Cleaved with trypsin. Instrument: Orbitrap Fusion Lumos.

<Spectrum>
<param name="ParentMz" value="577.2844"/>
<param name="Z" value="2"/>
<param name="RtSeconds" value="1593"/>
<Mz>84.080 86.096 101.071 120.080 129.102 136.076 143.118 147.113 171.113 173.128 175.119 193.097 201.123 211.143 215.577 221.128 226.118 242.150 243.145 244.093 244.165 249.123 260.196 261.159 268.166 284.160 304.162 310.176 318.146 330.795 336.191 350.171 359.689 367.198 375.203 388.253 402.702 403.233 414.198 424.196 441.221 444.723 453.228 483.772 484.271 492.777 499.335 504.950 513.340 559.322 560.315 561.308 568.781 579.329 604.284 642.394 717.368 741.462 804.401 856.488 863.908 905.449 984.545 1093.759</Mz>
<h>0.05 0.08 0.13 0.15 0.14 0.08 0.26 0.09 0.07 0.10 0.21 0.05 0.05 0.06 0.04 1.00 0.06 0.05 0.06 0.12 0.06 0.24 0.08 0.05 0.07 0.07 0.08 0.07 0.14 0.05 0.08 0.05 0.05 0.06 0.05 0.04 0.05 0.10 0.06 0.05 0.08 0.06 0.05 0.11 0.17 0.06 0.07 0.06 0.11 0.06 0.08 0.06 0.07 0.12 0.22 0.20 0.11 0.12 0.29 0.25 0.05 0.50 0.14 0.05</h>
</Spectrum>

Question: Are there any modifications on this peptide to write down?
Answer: The answer is no.

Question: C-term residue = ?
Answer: It is arginine (R).

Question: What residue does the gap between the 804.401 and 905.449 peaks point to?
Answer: The separation is 101.048, consistent with threonine (T) at residue mass 101.048.

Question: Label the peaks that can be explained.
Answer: {"L/I immonium": 86.096, "F immonium": 120.080, "Y immonium": 136.076, "internal-SL-CO": 173.128, "y1": 175.119, "internal-SL": 201.123, "a2": 221.128, "b2": 249.123, "y2": 304.162, "b3": 350.171, "y6(2+)": 402.702, "y3-NH3": 424.196, "y3": 441.221, "y7(2+)": 453.228, "y4": 604.284, "y5": 717.368, "y6": 804.401, "y7": 905.449}

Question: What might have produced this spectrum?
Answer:
1. TFTSLYHER, confident